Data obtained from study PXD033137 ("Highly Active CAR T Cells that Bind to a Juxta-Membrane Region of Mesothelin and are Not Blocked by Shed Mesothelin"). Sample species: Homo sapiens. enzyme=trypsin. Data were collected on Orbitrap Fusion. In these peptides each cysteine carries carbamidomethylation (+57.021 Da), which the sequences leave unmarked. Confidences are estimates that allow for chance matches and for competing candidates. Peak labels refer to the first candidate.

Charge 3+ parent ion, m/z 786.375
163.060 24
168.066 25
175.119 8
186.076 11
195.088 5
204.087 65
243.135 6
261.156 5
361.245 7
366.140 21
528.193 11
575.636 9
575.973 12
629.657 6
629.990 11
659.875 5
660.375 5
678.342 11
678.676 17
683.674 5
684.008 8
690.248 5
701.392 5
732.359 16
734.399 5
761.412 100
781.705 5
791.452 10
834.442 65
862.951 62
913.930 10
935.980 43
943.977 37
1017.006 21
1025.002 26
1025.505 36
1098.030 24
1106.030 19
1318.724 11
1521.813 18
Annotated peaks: 168.07 -> ox HexNAc-2H2O, 186.08 -> ox HexNAc-H2O, 204.09 -> ox HexNAc, 243.14 -> internal LE, 361.25 -> y3, 366.14 -> ox HexHexNAc, 528.19 -> ox Hex2HexNAc, 575.64 -> Y2+++, 575.97 -> Y2+++ iso1, 629.66 -> Y3+++, 629.99 -> Y3+++ iso1, 659.88 -> Y0++, 660.38 -> Y0++ iso1, 683.67 -> Y4+++, 684.01 -> Y4+++ iso1, 761.41 -> Y1++, 791.45 -> y7, 834.44 -> Y1+Fuc++, 862.95 -> Y2++, 935.98 -> Y2+Fuc++, 943.98 -> Y3++, 1025.00 -> Y4++, 1025.51 -> Y4++ iso1, 1106.03 -> Y5++, 1318.72 -> Y0, 1521.81 -> Y1
Hits:
- KWN(HexNAc2Hex3Fuc1)VTSLETLK | 0.90
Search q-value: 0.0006
Protein match: Mesothelin (MSLN, Q13421)
Location: 386-396
Stretches of unproven order: K1-V4, T5-E8, T9-K11